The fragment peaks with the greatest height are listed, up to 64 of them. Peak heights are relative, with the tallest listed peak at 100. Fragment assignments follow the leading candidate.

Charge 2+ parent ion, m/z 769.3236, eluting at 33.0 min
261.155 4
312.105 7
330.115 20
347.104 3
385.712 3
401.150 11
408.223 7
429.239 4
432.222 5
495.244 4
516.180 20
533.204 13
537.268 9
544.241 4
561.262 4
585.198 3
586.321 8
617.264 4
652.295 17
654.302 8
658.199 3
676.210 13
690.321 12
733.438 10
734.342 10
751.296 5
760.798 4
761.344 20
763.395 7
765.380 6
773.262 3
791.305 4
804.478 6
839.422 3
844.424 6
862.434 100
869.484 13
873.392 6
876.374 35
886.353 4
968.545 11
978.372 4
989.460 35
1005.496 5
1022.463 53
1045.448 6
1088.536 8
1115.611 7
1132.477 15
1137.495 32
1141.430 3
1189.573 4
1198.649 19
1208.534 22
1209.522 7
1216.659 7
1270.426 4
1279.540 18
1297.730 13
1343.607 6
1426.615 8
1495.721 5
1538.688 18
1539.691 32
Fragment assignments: 261.16 y2 | 408.22 y3 | 537.27 y4 | 652.30 y5 | 765.38 y6 | 862.43 y7 | 1022.46 y8 | 1137.50 y9 | 1208.53 y10 | 654.30 y11++ | 330.12 b3 | 401.15 b4 | 516.18 b5 | 676.21 b6 | 773.26 b7 | 886.35 b8 | 844.42 y7-H2O | 312.11 b3-H2O | 658.20 b6-H2O | 347.10 int. ADC[Carbamidomethyl]
Top candidate: C[Pyro-carbamidomethyl]SVADC[Carbamidomethyl]PLDEFNK
Est. probability: 0.75
Alternative assignments: -
Neutral mass: 1536.633 Da

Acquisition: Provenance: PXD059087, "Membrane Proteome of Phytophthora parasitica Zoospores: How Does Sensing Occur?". The sample was obtained from Phytophthora nicotianae. The study asks which membrane proteins of Phytophthora parasitica zoospores could mediate environmental sensing, and whether they are polarized between flagella and cell body. Flagella and cell bodies were separated by vortexing, enriched for membrane proteins, gel-fractionated into bands and analysed by label-free LC-MS/MS in four biological replicates per fraction. Recorded for this sample: material: zoospore flagella membrane fraction; time: zoospore stage; medium: V8 liquid medium, then 2% water agar for 7 days, zoospores released in water; extract: membrane-enriched (Mem-PER), SDS-PAGE gel band in-gel tryptic digest. Digestion: trypsin. MS/MS acquired on timsTOF Pro.